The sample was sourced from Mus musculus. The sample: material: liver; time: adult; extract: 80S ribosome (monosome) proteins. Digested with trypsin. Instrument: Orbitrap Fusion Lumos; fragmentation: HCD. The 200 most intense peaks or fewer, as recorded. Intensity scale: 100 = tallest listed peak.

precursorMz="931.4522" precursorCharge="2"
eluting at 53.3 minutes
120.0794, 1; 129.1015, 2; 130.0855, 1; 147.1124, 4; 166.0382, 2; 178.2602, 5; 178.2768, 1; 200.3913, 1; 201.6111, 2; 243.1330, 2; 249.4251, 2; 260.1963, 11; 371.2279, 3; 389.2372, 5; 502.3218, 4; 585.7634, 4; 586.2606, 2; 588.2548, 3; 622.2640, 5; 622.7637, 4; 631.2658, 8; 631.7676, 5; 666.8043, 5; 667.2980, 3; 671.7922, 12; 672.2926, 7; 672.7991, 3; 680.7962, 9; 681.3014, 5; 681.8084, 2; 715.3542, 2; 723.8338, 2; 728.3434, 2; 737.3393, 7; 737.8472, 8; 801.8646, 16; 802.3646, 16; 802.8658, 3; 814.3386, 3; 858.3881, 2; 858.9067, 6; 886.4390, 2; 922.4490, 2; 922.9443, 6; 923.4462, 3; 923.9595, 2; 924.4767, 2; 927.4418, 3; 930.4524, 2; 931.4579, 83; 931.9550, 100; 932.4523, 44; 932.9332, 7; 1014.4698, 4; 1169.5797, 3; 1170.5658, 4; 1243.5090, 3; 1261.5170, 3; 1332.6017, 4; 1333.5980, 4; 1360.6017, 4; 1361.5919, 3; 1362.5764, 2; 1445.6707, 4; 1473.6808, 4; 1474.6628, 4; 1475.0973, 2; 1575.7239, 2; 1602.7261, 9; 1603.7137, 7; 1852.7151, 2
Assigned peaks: imm(F) (120.0794), y1-18 (129.1015), y1-17 (130.0855), y1 (147.1124), int EL (243.1330), y2 (260.1963), y3-18 (371.2279), y3 (389.2372), y4 (502.3218), b10-18^2+ (622.2640), b10-18^2+ isotope (622.7637), b10^2+ (631.2658), b10^2+ isotope (631.7676), b11-18^2+ (671.7922), b11-18^2+ isotope (672.2926), b11-18^2+ 2nd isotope (672.7991), b11^2+ (680.7962), b11^2+ isotope (681.3014), b11^2+ 2nd isotope (681.8084), b12-18^2+ (728.3434), b12^2+ (737.3393), b12^2+ isotope (737.8472), b13^2+ (801.8646), b13^2+ isotope (802.3646), b13^2+ 2nd isotope (802.8658), b6 (814.3386), b14^2+ (858.3881), precursor-18^2+ (922.4490), precursor-17^2+ (922.9443), precursor-17^2+ isotope (923.4462), b7 (927.4418), precursor^2+ (931.4579), precursor^2+ isotope (931.9550), precursor^2+ 2nd isotope (932.4523), b8 (1014.4698), b10-18 (1243.5090), b10 (1261.5170), a11 (1332.6017), a11 isotope (1333.5980), b11 (1360.6017), b12 (1473.6808), b13 (1602.7261)
Sequence: HFRDEELSC[Carbamidomethyl]SVLELK (fairly high)
Mods: carbamidomethylation on C9
Calculated monoisotopic mass: 1860.9040 Da
Intensity explained: 83%
Bond coverage: 8 of 14
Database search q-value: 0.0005
Measured neutral mass: 1860.890 Da
Order taken from the database: H1-E6, C9-S10